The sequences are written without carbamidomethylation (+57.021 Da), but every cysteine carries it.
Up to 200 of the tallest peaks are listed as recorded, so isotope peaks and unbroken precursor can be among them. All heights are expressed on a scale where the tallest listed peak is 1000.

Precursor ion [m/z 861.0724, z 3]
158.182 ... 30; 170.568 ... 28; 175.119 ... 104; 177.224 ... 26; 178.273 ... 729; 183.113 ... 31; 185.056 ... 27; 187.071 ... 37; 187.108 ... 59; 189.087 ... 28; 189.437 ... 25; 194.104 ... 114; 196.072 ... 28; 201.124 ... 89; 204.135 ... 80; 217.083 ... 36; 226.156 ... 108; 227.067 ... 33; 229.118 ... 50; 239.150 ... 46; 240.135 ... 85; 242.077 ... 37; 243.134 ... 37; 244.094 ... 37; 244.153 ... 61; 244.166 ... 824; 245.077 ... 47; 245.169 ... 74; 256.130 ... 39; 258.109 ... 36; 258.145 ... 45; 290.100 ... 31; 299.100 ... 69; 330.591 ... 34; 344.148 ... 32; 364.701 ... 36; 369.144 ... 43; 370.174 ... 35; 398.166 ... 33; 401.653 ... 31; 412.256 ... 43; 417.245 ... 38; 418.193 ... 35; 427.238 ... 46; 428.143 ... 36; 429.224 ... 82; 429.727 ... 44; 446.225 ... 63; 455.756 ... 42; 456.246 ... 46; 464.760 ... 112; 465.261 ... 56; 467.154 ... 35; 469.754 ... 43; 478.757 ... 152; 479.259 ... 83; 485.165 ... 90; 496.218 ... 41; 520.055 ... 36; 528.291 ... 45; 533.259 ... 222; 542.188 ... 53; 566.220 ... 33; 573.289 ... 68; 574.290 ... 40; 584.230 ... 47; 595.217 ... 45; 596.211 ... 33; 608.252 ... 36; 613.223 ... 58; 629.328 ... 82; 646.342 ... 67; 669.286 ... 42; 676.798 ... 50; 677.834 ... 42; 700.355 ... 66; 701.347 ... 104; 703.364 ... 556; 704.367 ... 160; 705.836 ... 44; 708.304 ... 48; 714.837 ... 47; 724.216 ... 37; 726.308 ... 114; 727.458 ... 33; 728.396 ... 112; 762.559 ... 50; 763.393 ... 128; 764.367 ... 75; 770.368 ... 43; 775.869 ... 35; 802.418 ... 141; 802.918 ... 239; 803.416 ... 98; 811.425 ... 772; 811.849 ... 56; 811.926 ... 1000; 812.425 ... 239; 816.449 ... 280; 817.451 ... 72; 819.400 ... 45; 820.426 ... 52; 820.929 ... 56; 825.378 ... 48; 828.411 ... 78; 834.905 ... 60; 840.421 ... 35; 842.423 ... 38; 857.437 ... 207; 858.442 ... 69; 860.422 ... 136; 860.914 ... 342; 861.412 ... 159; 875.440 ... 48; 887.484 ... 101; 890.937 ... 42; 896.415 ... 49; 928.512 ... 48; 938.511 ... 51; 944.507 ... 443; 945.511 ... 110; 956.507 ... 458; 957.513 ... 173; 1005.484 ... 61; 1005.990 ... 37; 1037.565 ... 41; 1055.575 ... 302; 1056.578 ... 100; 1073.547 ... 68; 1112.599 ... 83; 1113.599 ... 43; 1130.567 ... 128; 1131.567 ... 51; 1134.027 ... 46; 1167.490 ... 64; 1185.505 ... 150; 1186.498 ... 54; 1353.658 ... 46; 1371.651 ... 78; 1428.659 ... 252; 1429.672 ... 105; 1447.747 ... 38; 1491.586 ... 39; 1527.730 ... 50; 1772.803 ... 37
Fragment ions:
ion	m/z
y2	244.166
y4	446.225
y5	533.259
y6	646.342
y7	703.364
y8	816.449
y9	887.484
y10	944.507
y11	1073.547
y12	1130.567
b5	629.328
b6	728.396
b6++	364.701
b7	857.437
b7++	429.224
b8	956.507
b8++	478.757
b9	1055.575
b9++	528.291
b10	1112.599
y2-H2O	226.156
y15-H3PO4	1371.651
y16-H3PO4	1428.659
y16-H3PO4++	714.837
y17-H3PO4	1527.730
y17-H3PO4++	764.367
b2-H2O	239.150
b2-NH3	240.135
b8-H2O++	469.754
b9-H2O	1037.565
b13-H3PO4	1353.658
b15-H3PO4++	770.368
b18-H3PO4++	890.937
a8	928.512
parent-H3PO4+++	828.411
internal LS-H2O	183.113
internal GE	187.071
internal LS	201.124
internal ED-CO	217.083
internal ED-H2O	227.067
internal VE	229.118
internal GEG	244.094
internal ED	245.077
internal EGA	258.109
internal KE	258.145
internal SSD	290.100
internal EDV	344.148
y2 13C	245.169
b7++ 13C	429.727
b8++ 13C	479.259
y7 13C	704.367
y8 13C	817.451
b7 13C	858.442
y10 13C	945.511
b8 13C	957.513
b9 13C	1056.578
b10 13C	1113.599
y12 13C	1131.567
y16-H3PO4 13C	1429.672
Hits: {"KQKEDVEVVGGS(ph)DGEGAIGLSSDPK": "very high, 99%"}
Modifications: phosphorylation on S12 | Elemental formula: C104H174N29O45P | Precursor error: -0.1 ppm | Neutral mass: 2580.195 Da

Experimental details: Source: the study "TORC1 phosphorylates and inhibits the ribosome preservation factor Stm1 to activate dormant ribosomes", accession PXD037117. Species listed for the study: Saccharomyces cerevisiae and Homo sapiens. Experimental condition: extract: phosphopeptides (Fe(III)-IMAC enrichment). The mass spectrometer was Orbitrap Fusion Lumos.